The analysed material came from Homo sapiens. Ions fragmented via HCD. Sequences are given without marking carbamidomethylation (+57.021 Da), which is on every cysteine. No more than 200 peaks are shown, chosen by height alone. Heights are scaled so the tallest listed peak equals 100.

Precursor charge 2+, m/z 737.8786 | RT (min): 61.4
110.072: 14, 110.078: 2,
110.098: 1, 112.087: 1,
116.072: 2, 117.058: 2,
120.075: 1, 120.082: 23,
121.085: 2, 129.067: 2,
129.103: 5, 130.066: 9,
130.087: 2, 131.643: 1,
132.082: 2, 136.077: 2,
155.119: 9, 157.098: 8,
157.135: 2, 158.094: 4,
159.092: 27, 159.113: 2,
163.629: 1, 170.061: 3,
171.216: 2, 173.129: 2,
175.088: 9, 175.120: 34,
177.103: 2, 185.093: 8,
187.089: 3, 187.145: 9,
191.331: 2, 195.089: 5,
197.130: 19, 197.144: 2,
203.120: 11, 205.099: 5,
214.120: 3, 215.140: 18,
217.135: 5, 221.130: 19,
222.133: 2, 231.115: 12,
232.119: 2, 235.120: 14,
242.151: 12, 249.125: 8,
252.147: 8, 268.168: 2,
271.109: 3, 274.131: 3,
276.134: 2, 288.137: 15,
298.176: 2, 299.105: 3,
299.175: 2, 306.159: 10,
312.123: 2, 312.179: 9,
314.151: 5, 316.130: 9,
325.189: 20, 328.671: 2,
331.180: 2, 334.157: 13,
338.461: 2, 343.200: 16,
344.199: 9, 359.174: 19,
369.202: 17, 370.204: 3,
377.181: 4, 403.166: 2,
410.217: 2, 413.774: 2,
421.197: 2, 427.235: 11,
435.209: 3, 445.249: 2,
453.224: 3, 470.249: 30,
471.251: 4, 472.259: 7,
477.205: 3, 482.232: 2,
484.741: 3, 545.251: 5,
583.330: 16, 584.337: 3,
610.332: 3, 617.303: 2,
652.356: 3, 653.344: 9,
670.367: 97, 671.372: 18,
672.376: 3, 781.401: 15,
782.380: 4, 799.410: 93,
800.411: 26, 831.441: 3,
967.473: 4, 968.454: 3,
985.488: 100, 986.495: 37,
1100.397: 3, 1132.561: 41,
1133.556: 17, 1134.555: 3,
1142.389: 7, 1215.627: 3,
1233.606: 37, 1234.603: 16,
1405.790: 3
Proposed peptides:
* GAITFWESLTGHR, probability 0.99
Mods: none | Molecular formula: C67H99N19O19 | Mass error: +4.2 ppm | Share of listed intensity explained: 79% | Organism: Homo sapiens | Measured neutral mass: 1473.743 Da | Stretches of unproven order: G1-A2
Explained peaks: 110.072 (immonium H), 112.087 (immonium R-NH3), 120.082 (immonium F), 121.085 (immonium F M+1), 129.067 (b2), 158.094 (y1-NH3), 159.092 (immonium W), 175.120 (y1), 187.145 (IT-CO internal), 195.089 (GH internal), 197.130 (IT-H2O internal), 215.140 (IT internal), 221.130 (TF-CO internal), 222.133 (TF-CO internal M+1), 231.115 (TF-H2O internal), 232.119 (TF-H2O internal M+1), 242.151 (b3), 249.125 (TF internal), 288.137 (WE-CO internal), 306.159 (FW-CO internal), 312.179 (y2), 316.130 (WE internal), 325.189 (b4-H2O), 334.157 (FW internal), 343.200 (b4), 369.202 (y3), 370.204 (y3 M+1), 403.166 (WES internal), 453.224 (y4-NH3), 470.249 (y4), 471.251 (y4 M+1), 472.259 (b5-H2O), 583.330 (y5), 584.337 (y5 M+1), 617.303 (y10²⁺), 652.356 (y6-H2O), 653.344 (y6-NH3), 670.367 (y6), 671.372 (y6 M+1), 672.376 (y6 M+2), 781.401 (y7-H2O), 782.380 (y7-NH3), 799.410 (y7), 800.411 (y7 M+1), 967.473 (y8-H2O), 968.454 (y8-NH3), 985.488 (y8), 986.495 (y8 M+1), 1132.561 (y9), 1133.556 (y9 M+1), 1134.555 (y9 M+2), 1233.606 (y10), 1234.603 (y10 M+1)